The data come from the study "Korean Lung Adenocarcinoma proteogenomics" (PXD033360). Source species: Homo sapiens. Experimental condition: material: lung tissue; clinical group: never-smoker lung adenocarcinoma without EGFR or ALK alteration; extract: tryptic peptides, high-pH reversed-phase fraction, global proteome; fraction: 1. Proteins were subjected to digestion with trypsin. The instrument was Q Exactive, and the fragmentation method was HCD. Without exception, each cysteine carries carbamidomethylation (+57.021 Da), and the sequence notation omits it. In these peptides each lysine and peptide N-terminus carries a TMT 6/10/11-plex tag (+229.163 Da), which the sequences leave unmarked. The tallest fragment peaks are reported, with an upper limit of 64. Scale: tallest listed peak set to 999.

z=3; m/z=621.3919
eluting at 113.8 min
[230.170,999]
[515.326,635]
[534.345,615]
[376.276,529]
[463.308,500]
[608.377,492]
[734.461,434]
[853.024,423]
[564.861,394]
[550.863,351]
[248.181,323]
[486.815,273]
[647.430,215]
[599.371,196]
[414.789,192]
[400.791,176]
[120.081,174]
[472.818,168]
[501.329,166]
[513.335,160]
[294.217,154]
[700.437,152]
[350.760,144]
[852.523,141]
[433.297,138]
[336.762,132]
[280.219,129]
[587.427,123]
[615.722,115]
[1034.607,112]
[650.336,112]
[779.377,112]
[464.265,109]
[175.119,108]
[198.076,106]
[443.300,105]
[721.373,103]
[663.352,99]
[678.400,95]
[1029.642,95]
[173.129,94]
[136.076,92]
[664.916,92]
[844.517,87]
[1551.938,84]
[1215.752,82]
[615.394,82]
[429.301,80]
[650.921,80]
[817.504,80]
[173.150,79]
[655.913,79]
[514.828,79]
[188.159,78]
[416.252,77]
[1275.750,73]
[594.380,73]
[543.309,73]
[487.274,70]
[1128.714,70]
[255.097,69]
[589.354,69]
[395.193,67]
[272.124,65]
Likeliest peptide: KLQGSGVSLASK (prob. 99%)
Modifications: only the fixed ones
Molecular formula: C74[13C]12H151N18[15N]3O23
Calculated monoisotopic mass: 1861.1605 Da
Intensity explained: 60%
Bond coverage: 11 of 11
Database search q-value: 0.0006
Organism: Homo sapiens
Neutral mass: 1861.154 Da
Peptide ends: one end was not made by the enzyme
Fragment ions:
[230.170,999] = whole tag
[515.326,635] = b6(2+)
[534.345,615] = y3
[376.276,529] = y1
[463.308,500] = y2
[608.377,492] = b8(2+)
[734.461,434] = y5
[853.024,423] = ?
[564.861,394] = b7(2+)
[550.863,351] = ?
[248.181,323] = ?
[486.815,273] = b5(2+)
[647.430,215] = y4
[599.371,196] = b8-H2O(2+)
[414.789,192] = b3(2+)
[400.791,176] = ?
[120.081,174] = ?
[472.818,168] = ?
[501.329,166] = ?
[513.335,160] = ?
[294.217,154] = b1(2+)
[700.437,152] = b10(2+)
[350.760,144] = b2(2+)
[852.523,141] = ?
[433.297,138] = ?
[336.762,132] = ?
[280.219,129] = ?
[587.427,123] = b1
[615.722,115] = parent-NH3(3+)
[1034.607,112] = y9
[650.336,112] = ?
[779.377,112] = ?
[464.265,109] = ?
[175.119,108] = ?
[198.076,106] = ?
[443.300,105] = b4(2+)
[721.373,103] = ?
[663.352,99] = ?
[678.400,95] = ?
[1029.642,95] = b6
[173.129,94] = ?
[136.076,92] = ?
[664.916,92] = b9(2+)
[844.517,87] = ?
[1551.938,84] = ?
[1215.752,82] = b8
[615.394,82] = parent-H2O(3+)
[429.301,80] = ?
[650.921,80] = ?
[817.504,80] = ?
[173.150,79] = ?
[655.913,79] = b9-H2O(2+)
[514.828,79] = ?
[188.159,78] = ?
[416.252,77] = ?
[1275.750,73] = y11
[594.380,73] = ?
[543.309,73] = ?
[487.274,70] = ?
[1128.714,70] = b7
[255.097,69] = ?
[589.354,69] = ?
[395.193,67] = ?
[272.124,65] = ?